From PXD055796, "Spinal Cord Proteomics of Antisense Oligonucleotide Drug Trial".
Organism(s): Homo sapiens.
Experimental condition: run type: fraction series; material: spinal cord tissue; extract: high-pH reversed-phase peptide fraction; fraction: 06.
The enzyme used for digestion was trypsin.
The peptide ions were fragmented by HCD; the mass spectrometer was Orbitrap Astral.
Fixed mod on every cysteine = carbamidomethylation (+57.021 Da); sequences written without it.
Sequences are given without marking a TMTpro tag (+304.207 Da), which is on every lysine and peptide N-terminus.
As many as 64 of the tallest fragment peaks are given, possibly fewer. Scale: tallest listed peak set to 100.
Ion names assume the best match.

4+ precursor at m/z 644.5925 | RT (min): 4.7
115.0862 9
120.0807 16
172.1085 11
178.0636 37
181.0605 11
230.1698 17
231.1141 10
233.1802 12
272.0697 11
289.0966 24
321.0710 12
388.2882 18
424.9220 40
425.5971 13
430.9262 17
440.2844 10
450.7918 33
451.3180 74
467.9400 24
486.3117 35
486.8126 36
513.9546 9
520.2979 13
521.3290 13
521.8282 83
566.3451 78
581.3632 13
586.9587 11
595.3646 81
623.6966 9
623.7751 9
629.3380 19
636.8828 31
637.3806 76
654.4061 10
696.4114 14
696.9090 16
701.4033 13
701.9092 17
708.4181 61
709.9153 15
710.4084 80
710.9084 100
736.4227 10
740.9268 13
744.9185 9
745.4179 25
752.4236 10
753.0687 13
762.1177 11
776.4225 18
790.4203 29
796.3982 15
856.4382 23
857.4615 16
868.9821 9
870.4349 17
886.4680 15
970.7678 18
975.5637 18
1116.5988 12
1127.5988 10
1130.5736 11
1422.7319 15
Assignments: 120.0807 = imm F | 289.0966 = int CQ | 440.2844 = a1 | 450.7918 = b2^2 | 451.3180 = y1 | 486.3117 = b3^2 | 486.8126 = b3^2+i | 521.8282 = b4^2 | 566.3451 = y2 | 595.3646 = b5^2 | 636.8828 = b6-18^2 | 637.3806 = y3 | 701.4033 = b7-18^2 | 701.9092 = b7-18^2+i | 708.4181 = y4 | 710.4084 = b7^2 | 710.9084 = b7^2+i | 790.4203 = b8^2 | 870.4349 = b9^2
ID: YKAAFTECCQAADK (confidence 99%)
Modified residues: only the fixed ones
Molecular formula: C94[13C]21H182N22[15N]6O33S2
Calculated monoisotopic mass: 2574.3392 Da
Share of listed intensity explained: 57%
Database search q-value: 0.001
Neutral mass: 2574.341 Da
Order taken from the database: Y1-K2, T6-E7